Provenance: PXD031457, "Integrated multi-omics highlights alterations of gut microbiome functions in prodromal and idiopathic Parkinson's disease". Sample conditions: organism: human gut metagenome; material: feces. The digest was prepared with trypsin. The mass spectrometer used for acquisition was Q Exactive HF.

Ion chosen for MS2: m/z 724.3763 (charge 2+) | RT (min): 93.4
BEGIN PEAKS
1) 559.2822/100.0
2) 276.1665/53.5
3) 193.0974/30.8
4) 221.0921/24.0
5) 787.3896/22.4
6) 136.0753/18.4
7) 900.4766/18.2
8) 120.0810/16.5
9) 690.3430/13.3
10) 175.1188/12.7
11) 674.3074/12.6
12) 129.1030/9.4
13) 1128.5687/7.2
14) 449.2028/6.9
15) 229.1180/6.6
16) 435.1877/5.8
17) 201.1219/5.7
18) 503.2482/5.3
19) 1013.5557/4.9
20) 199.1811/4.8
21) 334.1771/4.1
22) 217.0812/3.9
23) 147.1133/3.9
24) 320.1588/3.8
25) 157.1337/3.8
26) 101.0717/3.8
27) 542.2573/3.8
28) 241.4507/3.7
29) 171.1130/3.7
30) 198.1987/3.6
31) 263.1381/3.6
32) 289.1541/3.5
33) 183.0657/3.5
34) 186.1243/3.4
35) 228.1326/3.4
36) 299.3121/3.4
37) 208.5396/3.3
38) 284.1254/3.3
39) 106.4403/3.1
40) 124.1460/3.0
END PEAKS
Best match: GYVDLIIDPADTR, probability 99%
PTMs: none
Theoretical neutral mass: 1446.7355 Da
Error: +1.8 ppm
Bonds covered: 9 of 12
Observed mass: 1446.738 Da
Residues the ladder does not order: G1-Y2, P9-D11
What each peak is:
BEGIN PEAKS
1) 559.2822/100.0 [y5]
2) 276.1665/53.5 [y2]
3) 193.0974/30.8 [a2]
4) 221.0921/24.0 [b2]
5) 787.3896/22.4 [y7]
6) 136.0753/18.4 [imm(Y)]
7) 900.4766/18.2 [y8]
8) 120.0810/16.5 [unknown]
9) 690.3430/13.3 [unknown]
10) 175.1188/12.7 [y1]
11) 674.3074/12.6 [y6]
12) 129.1030/9.4 [unknown]
13) 1128.5687/7.2 [y10]
14) 449.2028/6.9 [unknown]
15) 229.1180/6.6 [internal DL]
16) 435.1877/5.8 [b4]
17) 201.1219/5.7 [internal DL-CO]
18) 503.2482/5.3 [unknown]
19) 1013.5557/4.9 [y9]
20) 199.1811/4.8 [unknown]
21) 334.1771/4.1 [unknown]
22) 217.0812/3.9 [internal DT]
23) 147.1133/3.9 [unknown]
24) 320.1588/3.8 [b3]
25) 157.1337/3.8 [unknown]
26) 101.0717/3.8 [unknown]
27) 542.2573/3.8 [y5-NH3]
28) 241.4507/3.7 [unknown]
29) 171.1130/3.7 [unknown]
30) 198.1987/3.6 [unknown]
31) 263.1381/3.6 [internal YV]
32) 289.1541/3.5 [unknown]
33) 183.0657/3.5 [unknown]
34) 186.1243/3.4 [unknown]
35) 228.1326/3.4 [unknown]
36) 299.3121/3.4 [unknown]
37) 208.5396/3.3 [unknown]
38) 284.1254/3.3 [internal DPA]
39) 106.4403/3.1 [unknown]
40) 124.1460/3.0 [unknown]
END PEAKS